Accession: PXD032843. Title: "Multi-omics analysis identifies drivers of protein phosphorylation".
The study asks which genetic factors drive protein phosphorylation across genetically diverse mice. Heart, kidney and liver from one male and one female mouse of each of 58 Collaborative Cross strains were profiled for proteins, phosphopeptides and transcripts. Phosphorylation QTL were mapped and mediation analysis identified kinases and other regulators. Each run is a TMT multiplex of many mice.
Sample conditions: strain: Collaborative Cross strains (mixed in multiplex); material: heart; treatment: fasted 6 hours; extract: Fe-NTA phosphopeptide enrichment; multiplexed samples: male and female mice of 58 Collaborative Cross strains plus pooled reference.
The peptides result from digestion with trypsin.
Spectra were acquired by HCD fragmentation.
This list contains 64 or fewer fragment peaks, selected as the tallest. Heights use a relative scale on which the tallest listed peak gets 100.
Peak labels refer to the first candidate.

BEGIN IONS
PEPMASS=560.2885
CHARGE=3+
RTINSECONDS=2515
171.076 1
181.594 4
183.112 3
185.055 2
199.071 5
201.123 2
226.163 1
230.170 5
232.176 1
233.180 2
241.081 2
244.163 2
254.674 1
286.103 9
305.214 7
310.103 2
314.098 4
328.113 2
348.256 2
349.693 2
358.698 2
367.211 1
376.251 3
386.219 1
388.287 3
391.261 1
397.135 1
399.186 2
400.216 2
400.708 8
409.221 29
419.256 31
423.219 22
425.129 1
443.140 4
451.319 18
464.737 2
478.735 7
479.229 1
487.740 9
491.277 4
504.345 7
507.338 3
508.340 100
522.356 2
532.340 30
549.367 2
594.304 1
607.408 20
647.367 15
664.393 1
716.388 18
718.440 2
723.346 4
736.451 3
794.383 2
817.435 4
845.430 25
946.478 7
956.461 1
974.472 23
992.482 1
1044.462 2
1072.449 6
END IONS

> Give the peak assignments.
451.319 -> y1 +K[+304.2071] | 226.163 -> y1^2+ | 508.340 -> y2 +G | 254.674 -> y2^2+ | 607.408 -> y3 +V | 736.451 -> y4 +E | 419.256 -> b1 +[+304.2071]-N | 532.340 -> b2 +I | 647.367 -> b3 +D | 1072.449 -> b6 +S[+79.9663]EE | 718.440 -> y4-18 | 716.388 -> b4-98 | 845.430 -> b5-98 | 974.472 -> b6-98 | 391.261 -> a1 | 504.345 -> a2 | 305.214 -> tag ion

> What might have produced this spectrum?
[+304.2071]-NIDS[+79.9663]EEVGK[+304.2071] [0.99]

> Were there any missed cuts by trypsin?
Count: 0.

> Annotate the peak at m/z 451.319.
The signal at m/z 451.319 is annotated y1: the last residue (K), charge 1+.